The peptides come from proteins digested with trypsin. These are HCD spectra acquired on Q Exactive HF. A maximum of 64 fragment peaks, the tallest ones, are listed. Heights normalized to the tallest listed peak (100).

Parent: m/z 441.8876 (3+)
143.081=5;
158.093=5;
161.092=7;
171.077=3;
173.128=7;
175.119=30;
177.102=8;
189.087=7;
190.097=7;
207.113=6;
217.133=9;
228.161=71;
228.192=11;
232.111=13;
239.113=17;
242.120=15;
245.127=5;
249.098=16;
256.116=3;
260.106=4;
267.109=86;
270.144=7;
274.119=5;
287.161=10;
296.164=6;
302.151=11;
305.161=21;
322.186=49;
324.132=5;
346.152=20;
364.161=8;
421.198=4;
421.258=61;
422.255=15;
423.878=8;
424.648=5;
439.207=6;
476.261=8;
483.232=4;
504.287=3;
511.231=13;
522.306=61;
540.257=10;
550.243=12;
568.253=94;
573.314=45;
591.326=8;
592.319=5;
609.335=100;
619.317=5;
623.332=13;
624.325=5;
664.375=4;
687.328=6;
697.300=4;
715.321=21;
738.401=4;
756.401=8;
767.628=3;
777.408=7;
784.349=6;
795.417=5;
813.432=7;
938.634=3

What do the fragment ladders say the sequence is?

The precursor's neutral mass is 1322.641 Da, given m/z 441.8876 and charge 3+.

y-ion series, C-terminus onward, starting at 19.018 (water plus a proton):
y1 175.119: +156.101 = R
y2 322.186: +147.067 = F
y3 421.258: +99.072 = V
y4 522.306: +101.048 = T
y5 609.335: +87.029 = S
y6 756.401: +147.066 = F
y7 813.432: +57.031 = G
Interval from the last y ion to the full peptide (MH+): 510.22 = an unread stretch

b ions in order from the N-terminus, measured from a proton (1.007):
b2 267.109: +266.102 = a gap, perhaps E + H
b3 364.161: +97.052 = P
b4 511.231: +147.070 = F
b5 568.253: +57.022 = G
b6 715.321: +147.068 = F

That gives <266.102>PFGFSTVFR; these steps do not settle the rest.

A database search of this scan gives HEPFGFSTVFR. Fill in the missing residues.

HE accounts for the 266.102 gap (calc. 266.102).
Calculated mass 1322.641 Da; observed 1322.641 Da.

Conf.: 99%
Explained peaks: 175.119 -> y1, 322.186 -> y2, 421.258 -> y3, 522.306 -> y4, 609.335 -> y5, 756.401 -> y6, 813.432 -> y7, 267.109 -> b2, 364.161 -> b3, 511.231 -> b4, 256.116 -> b4(2+), 568.253 -> b5, 715.321 -> b6, 158.093 -> y1-NH3, 305.161 -> y2-NH3, 504.287 -> y4-H2O, 591.326 -> y5-H2O, 296.164 -> y5-H2O(2+), 738.401 -> y6-H2O, 795.417 -> y7-H2O, 249.098 -> b2-H2O, 346.152 -> b3-H2O, 550.243 -> b5-H2O, 697.300 -> b6-H2O, 784.349 -> b7-H2O, 239.113 -> a2, 483.232 -> a4, 540.257 -> a5, 687.328 -> a6, 161.092 -> internal ST-CO, 171.077 -> internal ST-H2O, 189.087 -> internal ST, 217.133 -> internal PF-CO, 245.127 -> internal PF, 302.151 -> internal PFG